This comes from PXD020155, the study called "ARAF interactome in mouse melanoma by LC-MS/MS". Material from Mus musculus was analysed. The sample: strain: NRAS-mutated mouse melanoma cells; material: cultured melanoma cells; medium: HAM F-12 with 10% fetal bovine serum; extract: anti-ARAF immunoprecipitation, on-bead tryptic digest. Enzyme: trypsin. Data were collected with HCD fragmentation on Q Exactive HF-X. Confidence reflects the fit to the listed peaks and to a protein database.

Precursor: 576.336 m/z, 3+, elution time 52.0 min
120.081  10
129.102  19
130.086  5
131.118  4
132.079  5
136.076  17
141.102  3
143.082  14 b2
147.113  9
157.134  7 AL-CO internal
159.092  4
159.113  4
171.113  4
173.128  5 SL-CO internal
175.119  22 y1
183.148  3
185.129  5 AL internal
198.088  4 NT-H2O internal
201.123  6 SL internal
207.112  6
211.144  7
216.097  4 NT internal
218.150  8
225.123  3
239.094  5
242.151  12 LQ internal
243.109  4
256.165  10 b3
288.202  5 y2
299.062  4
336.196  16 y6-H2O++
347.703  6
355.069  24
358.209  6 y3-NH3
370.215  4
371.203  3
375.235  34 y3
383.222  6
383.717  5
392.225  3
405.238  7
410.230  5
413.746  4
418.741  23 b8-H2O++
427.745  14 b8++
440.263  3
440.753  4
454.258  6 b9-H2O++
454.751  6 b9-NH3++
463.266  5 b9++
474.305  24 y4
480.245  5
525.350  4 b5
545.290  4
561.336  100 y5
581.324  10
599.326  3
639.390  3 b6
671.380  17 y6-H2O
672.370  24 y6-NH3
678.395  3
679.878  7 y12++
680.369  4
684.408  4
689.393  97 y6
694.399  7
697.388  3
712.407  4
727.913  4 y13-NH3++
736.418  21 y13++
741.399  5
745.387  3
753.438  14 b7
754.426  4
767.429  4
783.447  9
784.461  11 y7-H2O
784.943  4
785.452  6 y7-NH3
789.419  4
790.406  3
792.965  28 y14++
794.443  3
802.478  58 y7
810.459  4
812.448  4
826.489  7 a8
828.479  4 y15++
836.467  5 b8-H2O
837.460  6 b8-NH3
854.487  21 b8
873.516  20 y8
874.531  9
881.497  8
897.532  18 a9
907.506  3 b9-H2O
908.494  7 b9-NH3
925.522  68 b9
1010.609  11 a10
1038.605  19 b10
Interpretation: AALLRNNTALQSVSLR
P(correct): 99%
Mods: none; Elemental formula: C73H131N25O23; Theoretical neutral mass: 1725.9850 Da; Explained intensity: 72%; Bond coverage: 15 of 15; Source protein: Rho guanine nucleotide exchange factor 2 (Arhgef2, Q60875); Neutral mass: 1725.986 Da